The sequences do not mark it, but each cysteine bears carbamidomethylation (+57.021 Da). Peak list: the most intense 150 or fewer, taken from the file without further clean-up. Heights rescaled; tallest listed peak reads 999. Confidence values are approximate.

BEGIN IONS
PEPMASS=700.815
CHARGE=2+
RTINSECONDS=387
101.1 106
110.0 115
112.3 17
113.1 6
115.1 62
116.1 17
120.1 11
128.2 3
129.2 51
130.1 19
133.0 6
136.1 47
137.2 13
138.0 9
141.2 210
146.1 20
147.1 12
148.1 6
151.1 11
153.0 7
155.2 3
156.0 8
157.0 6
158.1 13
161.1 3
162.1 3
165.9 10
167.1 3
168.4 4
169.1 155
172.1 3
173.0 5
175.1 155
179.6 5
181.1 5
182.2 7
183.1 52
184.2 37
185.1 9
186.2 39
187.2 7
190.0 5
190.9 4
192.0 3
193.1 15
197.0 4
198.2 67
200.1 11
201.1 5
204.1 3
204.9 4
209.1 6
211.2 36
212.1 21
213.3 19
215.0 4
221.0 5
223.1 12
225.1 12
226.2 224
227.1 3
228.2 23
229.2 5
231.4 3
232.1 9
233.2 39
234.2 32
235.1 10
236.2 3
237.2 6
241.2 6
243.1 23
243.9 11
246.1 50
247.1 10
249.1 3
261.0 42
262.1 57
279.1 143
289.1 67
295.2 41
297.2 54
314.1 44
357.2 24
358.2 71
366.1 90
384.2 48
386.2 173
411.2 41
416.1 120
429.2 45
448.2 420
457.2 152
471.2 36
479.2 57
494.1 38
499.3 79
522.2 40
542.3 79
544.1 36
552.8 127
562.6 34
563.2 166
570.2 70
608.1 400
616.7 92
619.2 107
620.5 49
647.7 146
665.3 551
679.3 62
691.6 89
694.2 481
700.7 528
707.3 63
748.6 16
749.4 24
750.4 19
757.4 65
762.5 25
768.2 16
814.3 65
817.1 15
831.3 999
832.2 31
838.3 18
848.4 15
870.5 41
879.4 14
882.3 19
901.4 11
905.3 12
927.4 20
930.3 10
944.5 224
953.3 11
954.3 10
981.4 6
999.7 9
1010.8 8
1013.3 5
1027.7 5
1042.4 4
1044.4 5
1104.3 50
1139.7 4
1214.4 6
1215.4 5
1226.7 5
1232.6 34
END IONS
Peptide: APQCIHMDCLR
Chance of being right: 0.99
Modifications: only the fixed ones
Chemical formula: C56H93N19O17S3
Theoretical neutral mass: 1399.6159 Da
Bonds covered: 9 of 10
Residues the ladder does not order: C9-L10
Peak annotations: 175.1: y1 +R, 448.2: y3 +CL, 563.2: y4 +D, 694.2: y5 +M, 831.3: y6 +H, 416.1: y6²⁺, 944.5: y7 +I, 552.8: y8²⁺ +C, 1232.6: y9 +Q, 616.7: y9²⁺, 665.3: y10²⁺ +P, 169.1: b2 +AP, 297.2: b3 +Q, 457.2: b4 +C, 570.2: b5 +I, 707.3: b6 +H, 814.3: y6-NH3, 927.4: y7-NH3, 279.1: b3-H2O, 141.2: a2, 429.2: a4, 542.3: a5, 679.3: a6, 691.6: prec-H2O²⁺, 110.0: immonium H, 832.2: y6+i

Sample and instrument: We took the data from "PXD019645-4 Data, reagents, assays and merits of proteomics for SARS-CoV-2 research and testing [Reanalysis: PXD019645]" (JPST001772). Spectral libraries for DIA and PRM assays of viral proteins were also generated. For digestion, trypsin was used. Spectra from Orbitrap Fusion Lumos. Fragment masses are of low resolution, good to about 0.5 m/z.